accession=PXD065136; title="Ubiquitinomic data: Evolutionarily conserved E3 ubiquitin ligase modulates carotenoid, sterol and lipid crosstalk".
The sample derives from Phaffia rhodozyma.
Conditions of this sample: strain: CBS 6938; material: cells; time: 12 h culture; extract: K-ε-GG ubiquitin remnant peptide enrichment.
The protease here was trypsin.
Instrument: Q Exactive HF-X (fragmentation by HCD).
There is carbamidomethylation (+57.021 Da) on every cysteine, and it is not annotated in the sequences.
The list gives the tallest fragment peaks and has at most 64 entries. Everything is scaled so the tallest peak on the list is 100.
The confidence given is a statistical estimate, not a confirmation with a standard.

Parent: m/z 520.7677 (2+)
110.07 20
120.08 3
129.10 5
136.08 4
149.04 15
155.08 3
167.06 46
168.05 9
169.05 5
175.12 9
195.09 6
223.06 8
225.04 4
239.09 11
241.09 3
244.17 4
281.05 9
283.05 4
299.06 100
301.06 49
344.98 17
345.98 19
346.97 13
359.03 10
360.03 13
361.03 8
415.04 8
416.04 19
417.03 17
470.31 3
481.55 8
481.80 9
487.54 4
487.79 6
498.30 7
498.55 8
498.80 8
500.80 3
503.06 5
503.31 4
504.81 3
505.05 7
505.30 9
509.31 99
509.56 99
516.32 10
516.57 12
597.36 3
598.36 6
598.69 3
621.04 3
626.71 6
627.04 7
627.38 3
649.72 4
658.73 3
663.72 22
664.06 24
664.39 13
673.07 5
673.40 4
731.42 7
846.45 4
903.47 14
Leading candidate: HGDFNPVVR (prob. 0.90)
Theoretical neutral mass: 1039.5199 Da; Explained intensity: 8%; Backbone bonds with an ion: 5 of 8; Protein: Ribosome biogenesis protein NSA1 (A0A0F7SIT3); Location: 71-79; Protein's organism: Phaffia rhodozyma; Residues the ladder does not order: F4-N5, P6-V8
Assignments:
110.07 20 imm(H)
120.08 3 imm(F)
129.10 5 unknown
136.08 4 unknown
149.04 15 unknown
155.08 3 unknown
167.06 46 unknown
168.05 9 unknown
169.05 5 unknown
175.12 9 y1
195.09 6 b2
223.06 8 unknown
225.04 4 unknown
239.09 11 unknown
241.09 3 unknown
244.17 4 unknown
281.05 9 unknown
283.05 4 unknown
299.06 100 unknown
301.06 49 unknown
344.98 17 unknown
345.98 19 unknown
346.97 13 unknown
359.03 10 unknown
360.03 13 unknown
361.03 8 unknown
415.04 8 unknown
416.04 19 unknown
417.03 17 unknown
470.31 3 y4
481.55 8 unknown
481.80 9 unknown
487.54 4 unknown
487.79 6 unknown
498.30 7 unknown
498.55 8 unknown
498.80 8 unknown
500.80 3 unknown
503.06 5 unknown
503.31 4 unknown
504.81 3 unknown
505.05 7 unknown
505.30 9 unknown
509.31 99 unknown
509.56 99 unknown
516.32 10 unknown
516.57 12 unknown
597.36 3 unknown
598.36 6 unknown
598.69 3 unknown
621.04 3 unknown
626.71 6 unknown
627.04 7 unknown
627.38 3 unknown
649.72 4 unknown
658.73 3 unknown
663.72 22 unknown
664.06 24 unknown
664.39 13 unknown
673.07 5 unknown
673.40 4 unknown
731.42 7 y6
846.45 4 y7
903.47 14 y8